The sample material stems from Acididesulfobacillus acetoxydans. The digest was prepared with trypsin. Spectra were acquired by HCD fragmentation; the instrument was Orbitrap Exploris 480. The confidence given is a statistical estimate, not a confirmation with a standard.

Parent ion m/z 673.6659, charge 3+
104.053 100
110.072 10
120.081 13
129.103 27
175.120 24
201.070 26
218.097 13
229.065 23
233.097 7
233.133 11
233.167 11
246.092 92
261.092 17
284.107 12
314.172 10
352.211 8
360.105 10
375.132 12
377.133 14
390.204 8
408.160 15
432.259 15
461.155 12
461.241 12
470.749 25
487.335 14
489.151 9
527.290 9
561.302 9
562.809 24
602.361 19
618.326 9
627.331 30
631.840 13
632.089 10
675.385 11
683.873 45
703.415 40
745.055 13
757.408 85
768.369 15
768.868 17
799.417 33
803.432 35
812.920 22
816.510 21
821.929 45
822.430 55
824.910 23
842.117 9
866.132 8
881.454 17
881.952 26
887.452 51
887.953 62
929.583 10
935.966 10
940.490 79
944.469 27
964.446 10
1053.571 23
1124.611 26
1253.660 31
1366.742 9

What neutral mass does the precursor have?
Evaluating 3 × (m/z − 1.00728) gives 2017.976 Da.

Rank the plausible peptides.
{"MNMEFIEAIHELEKER": 0.99}

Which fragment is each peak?
104.05 = imm(M), 246.09 = b2, 757.41 = y12^2, 940.49 = y7, 887.95 = y14^2 isotope, 822.43 = y13^2 isotope, 887.45 = y14^2, 821.93 = y13^2, 683.87 = y11^2, 803.43 = y6, 1253.66 = y10, 627.33 = y10^2, 944.47 = y15^2, 1124.61 = y9, 470.75 = y7^2, 175.12 = y1, 562.81 = y9^2, 1053.57 = y8, 229.07 = b2-NH3, 812.92 = y13-H2O^2, 261.09 = int ME, 408.16 = int MEF, 432.26 = y3, 377.13 = b3, 218.10 = a2, 120.08 = imm(F), 461.24 = int FIEA, 375.13 = int NME, 935.97 = y15-NH3^2, 314.17 = int IEA, 360.11 = b3-NH3, 110.07 = imm(H), 618.33 = y10-H2O^2, 489.15 = b4-NH3, 561.30 = y4, 1366.74 = y11, 527.29 = y8^2, 390.20 = int EFI, 233.10 = int ME-CO
Likely co-fragmented peptide: M[Oxidation]LMTKDDLTRDQALLLLTDLAKR (4+), giving 487.34 = y4, 602.36 = y5, 703.42 = y6, 929.58 = y8, 964.45 = b8